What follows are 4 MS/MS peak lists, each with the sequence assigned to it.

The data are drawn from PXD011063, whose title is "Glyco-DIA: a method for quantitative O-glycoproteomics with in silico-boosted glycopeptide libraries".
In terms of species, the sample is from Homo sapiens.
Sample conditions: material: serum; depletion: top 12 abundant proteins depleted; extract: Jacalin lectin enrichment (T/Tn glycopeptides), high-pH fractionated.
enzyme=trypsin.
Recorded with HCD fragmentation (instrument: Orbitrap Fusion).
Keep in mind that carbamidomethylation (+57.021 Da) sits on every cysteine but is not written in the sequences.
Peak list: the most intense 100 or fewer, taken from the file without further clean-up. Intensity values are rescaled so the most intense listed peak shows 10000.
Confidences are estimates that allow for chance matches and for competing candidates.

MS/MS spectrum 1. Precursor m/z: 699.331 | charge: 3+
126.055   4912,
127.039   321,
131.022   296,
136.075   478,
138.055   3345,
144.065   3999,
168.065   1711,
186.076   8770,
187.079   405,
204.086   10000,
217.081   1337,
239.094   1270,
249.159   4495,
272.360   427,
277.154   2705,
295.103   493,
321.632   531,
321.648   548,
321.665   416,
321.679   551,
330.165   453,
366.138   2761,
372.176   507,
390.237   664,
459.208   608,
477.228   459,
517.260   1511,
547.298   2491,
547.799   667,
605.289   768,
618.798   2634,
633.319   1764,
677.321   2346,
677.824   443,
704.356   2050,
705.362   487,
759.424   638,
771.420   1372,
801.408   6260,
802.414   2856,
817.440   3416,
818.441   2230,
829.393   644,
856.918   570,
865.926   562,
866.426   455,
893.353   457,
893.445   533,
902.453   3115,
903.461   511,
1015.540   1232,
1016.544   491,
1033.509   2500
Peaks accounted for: 138.055 HexNAc fragment oxonium; 144.065 HexNAc fragment oxonium; 168.065 HexNAc-2H2O oxonium; 186.076 HexNAc-H2O oxonium; 187.079 HexNAc-H2O oxonium M+1; 204.086 HexNAc oxonium; 217.081 b2; 330.165 b3; 366.138 HexHexNAc oxonium; 372.176 int(ELE); 459.208 b4; 605.289 y5; 704.356 y6; 705.362 y6 M+1; 801.408 y7; 802.414 y7 M+1; 829.393 b7; 865.926 Y0 2+; 866.426 Y0 2+ M+1; 902.453 y8; 903.461 y8 M+1; 1015.540 y9; 1016.544 y9 M+1
Suggested sequence: SELEEQLTPVAEETR with O-linked sugar of composition HexNAc1Hex1 (+365.132 Da) (unlocalised)
ID confidence: high
Other possibilities: none

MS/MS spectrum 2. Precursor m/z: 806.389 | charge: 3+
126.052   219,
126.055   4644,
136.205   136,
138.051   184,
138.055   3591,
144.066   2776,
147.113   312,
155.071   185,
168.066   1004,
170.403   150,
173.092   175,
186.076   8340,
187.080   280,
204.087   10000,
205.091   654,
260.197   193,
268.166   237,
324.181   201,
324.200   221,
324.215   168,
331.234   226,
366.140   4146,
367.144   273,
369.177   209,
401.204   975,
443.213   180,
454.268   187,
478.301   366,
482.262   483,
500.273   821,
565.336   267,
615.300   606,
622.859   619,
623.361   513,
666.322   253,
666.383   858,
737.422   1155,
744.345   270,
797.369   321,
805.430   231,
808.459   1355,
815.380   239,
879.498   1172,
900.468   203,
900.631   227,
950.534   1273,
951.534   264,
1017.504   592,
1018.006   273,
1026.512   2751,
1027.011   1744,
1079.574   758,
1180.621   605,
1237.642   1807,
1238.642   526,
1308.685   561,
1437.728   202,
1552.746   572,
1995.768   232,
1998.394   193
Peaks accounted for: 138.055 HexNAc fragment oxonium; 144.066 HexNAc fragment oxonium; 147.113 y1; 168.066 HexNAc-2H2O oxonium; 173.092 b2; 186.076 HexNAc-H2O oxonium; 187.080 HexNAc-H2O oxonium M+1; 204.087 HexNAc oxonium; 205.091 HexNAc oxonium M+1; 260.197 y2; 268.166 b3-H2O; 331.234 y3; 366.140 HexHexNAc oxonium; 367.144 HexHexNAc oxonium M+1; 401.204 b4; 443.213 int(LDVD); 478.301 y4; 482.262 b5-H2O; 500.273 b5; 565.336 y5; 615.300 b6; 666.383 y6; 737.422 y7; 744.345 b7; 797.369 b8-H2O; 808.459 y8; 815.380 b8; 879.498 y9; 950.534 y10; 951.534 y10 M+1; 1026.512 Y0 2+; 1027.011 Y0 2+ M+1; 1079.574 y11; 1180.621 y12; 1237.642 y13; 1238.642 y13 M+1; 1308.685 y14; 1437.728 y15; 1552.746 y16
Suggested sequence: ATLDVDEAGTEAAAATSFAIK and O-linked sugar of composition HexNAc1Hex1 (+365.132 Da), position not fixed by the fragments
ID confidence: high
Other possibilities: none

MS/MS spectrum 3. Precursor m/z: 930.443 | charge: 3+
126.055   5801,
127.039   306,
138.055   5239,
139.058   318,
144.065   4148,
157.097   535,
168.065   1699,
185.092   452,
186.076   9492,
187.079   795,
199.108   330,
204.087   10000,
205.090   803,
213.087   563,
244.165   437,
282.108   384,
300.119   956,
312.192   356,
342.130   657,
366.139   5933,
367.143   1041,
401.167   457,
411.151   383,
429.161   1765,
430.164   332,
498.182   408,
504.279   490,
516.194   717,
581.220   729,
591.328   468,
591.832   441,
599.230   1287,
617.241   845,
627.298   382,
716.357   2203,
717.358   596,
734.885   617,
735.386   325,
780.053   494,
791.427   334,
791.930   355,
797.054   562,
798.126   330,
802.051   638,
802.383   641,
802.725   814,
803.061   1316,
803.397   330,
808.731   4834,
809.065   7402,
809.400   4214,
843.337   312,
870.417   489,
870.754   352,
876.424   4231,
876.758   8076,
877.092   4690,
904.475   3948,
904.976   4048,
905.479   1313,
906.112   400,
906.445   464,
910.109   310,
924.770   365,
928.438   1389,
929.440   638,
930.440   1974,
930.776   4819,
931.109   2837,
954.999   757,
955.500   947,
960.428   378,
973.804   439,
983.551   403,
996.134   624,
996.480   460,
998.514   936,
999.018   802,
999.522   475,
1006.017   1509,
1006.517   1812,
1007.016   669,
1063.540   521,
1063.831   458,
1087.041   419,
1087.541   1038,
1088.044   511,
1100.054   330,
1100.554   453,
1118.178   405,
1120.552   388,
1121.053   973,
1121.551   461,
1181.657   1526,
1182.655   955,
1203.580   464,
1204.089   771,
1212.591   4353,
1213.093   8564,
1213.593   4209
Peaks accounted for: 138.055 HexNAc fragment oxonium; 139.058 HexNAc fragment oxonium M+1; 144.065 HexNAc fragment oxonium; 157.097 a2; 168.065 HexNAc-2H2O oxonium; 185.092 b2; 186.076 HexNAc-H2O oxonium; 187.079 HexNAc-H2O oxonium M+1; 199.108 int(TP); 204.087 HexNAc oxonium; 205.090 HexNAc oxonium M+1; 213.087 int(PD); 244.165 y2; 282.108 b3-H2O; 300.119 b3; 342.130 int(PDE); 366.139 HexHexNAc oxonium; 367.143 HexHexNAc oxonium M+1; 401.167 a4; 411.151 b4-H2O; 429.161 b4; 430.164 b4 M+1; 498.182 b5-H2O; 516.194 b5; 591.328 y11 2+; 591.832 y11 2+ M+1; 599.230 b6-H2O; 617.241 b6; 627.298 int(PELSAE); 734.885 y14 2+; 735.386 y14 2+ M+1; 791.427 y15 2+; 791.930 y15 2+ M+1; 808.731 Y0 3+; 809.065 Y0 3+ M+1; 809.400 Y0 3+ M+2; 843.337 b8; 876.424 Y1 3+; 876.758 Y1 3+ M+1; 877.092 Y1 3+ M+2; 904.475 y17 2+; 904.976 y17 2+ M+1; 905.479 y17 2+ M+2; 930.440 p 3+; 930.776 p 3+ M+1; 931.109 p 3+ M+2; 954.999 y18 2+; 955.500 y18 2+ M+1; 983.551 y9; 998.514 y19 2+; 999.018 y19 2+ M+1; 999.522 y19 2+ M+2; 1120.552 y21 2+; 1121.053 y21 2+ M+1; 1121.551 y21 2+ M+2; 1181.657 y11; 1182.655 y11 M+1; 1212.591 Y0 2+; 1213.093 Y0 2+ M+1; 1213.593 Y0 2+ M+2
Suggested sequence: SPDESTPELSAEPTPKALENSPK with O-linked sugar of composition HexNAc1Hex1 (+365.132 Da); the site is not settled
ID confidence: high
Other possibilities: none

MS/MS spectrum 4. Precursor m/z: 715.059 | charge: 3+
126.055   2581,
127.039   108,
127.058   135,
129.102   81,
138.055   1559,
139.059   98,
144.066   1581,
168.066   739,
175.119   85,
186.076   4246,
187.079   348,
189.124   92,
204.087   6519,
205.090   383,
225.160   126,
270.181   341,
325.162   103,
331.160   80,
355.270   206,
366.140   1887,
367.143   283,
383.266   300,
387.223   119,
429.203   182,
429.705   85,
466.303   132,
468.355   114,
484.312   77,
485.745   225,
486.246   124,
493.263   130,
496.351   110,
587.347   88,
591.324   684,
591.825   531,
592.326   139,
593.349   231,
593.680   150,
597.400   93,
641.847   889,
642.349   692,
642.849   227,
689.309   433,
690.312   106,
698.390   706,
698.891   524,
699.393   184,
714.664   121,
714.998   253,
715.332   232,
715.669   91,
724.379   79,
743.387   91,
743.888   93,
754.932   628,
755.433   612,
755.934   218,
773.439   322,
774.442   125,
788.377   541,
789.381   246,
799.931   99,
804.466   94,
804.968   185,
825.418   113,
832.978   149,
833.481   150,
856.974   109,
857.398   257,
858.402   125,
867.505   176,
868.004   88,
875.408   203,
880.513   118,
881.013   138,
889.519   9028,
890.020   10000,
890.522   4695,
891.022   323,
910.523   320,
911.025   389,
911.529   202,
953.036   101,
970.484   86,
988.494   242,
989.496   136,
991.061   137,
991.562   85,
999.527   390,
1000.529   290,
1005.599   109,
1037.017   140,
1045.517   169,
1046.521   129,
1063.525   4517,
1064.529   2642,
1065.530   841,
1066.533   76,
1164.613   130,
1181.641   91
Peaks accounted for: 138.055 HexNAc fragment oxonium; 139.059 HexNAc fragment oxonium M+1; 144.066 HexNAc fragment oxonium; 168.066 HexNAc-2H2O oxonium; 186.076 HexNAc-H2O oxonium; 187.079 HexNAc-H2O oxonium M+1; 204.087 HexNAc oxonium; 205.090 HexNAc oxonium M+1; 270.181 b3; 355.270 a4; 366.140 HexHexNAc oxonium; 367.143 HexHexNAc oxonium M+1; 383.266 b4; 387.223 y7 2+; 468.355 a5; 493.263 y9 2+; 496.351 b5; 591.324 y11 2+; 591.825 y11 2+ M+1; 592.326 y11 2+ M+2; 593.349 Y0 3+; 593.680 Y0 3+ M+1; 597.400 b6; 641.847 y12 2+; 642.349 y12 2+ M+1; 642.849 y12 2+ M+2; 698.390 y13 2+; 698.891 y13 2+ M+1; 699.393 y13 2+ M+2; 754.932 y14 2+; 755.433 y14 2+ M+1; 755.934 y14 2+ M+2; 773.439 y7; 774.442 y7 M+1; 804.466 y15 2+; 832.978 y16 2+; 833.481 y16 2+ M+1; 889.519 Y0 2+; 890.020 Y0 2+ M+1; 890.522 Y0 2+ M+2; 891.022 Y0 2+ M+3; 991.061 Y1 2+; 991.562 Y1 2+ M+1; 1005.599 b10; 1164.613 y11-NH3; 1181.641 y11
Suggested sequence: LGVLITPVPDAQAATRR plus O-linked sugar of composition HexNAc1Hex1 (+365.132 Da), site not determined
ID confidence: high
Other possibilities: none